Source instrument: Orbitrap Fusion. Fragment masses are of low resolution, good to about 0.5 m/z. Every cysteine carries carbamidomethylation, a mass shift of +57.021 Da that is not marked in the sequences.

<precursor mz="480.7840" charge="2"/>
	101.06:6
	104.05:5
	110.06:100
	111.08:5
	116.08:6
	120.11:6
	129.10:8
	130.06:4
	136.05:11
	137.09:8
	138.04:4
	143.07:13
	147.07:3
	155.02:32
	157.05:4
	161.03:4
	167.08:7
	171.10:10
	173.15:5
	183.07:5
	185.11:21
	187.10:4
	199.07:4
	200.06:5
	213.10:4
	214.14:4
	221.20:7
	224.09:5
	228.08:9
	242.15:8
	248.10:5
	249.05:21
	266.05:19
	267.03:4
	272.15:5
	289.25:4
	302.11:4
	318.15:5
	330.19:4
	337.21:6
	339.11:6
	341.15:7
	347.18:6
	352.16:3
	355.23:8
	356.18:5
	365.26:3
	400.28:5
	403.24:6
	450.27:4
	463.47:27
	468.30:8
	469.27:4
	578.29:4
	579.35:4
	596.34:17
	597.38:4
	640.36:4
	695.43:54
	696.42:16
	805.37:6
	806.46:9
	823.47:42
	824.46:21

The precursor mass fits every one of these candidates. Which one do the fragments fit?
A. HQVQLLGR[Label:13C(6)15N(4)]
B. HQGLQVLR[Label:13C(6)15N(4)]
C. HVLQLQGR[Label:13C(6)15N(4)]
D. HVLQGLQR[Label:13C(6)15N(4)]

The answer is HQVQLLGR[Label:13C(6)15N(4)], option A. Matches among the b and y ions: 9 for A, 4 for B, 3 for C and 3 for D.

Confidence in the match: almost certain, 99%
Matched peaks:
m/z 185.11: y1
m/z 242.15: y2
m/z 355.23: y3
m/z 468.30: y4
m/z 596.34: y5
m/z 695.43: y6
m/z 823.47: y7
m/z 266.05: b2
m/z 365.26: b3
m/z 167.08: y1-H2O
m/z 224.09: y2-H2O
m/z 450.27: y4-H2O
m/z 579.35: y5-NH3
m/z 806.46: y7-NH3
m/z 248.10: b2-H2O
m/z 249.05: b2-NH3
m/z 347.18: b3-H2O
m/z 597.38: y5 iso1
m/z 696.42: y6 iso1
m/z 824.46: y7 iso1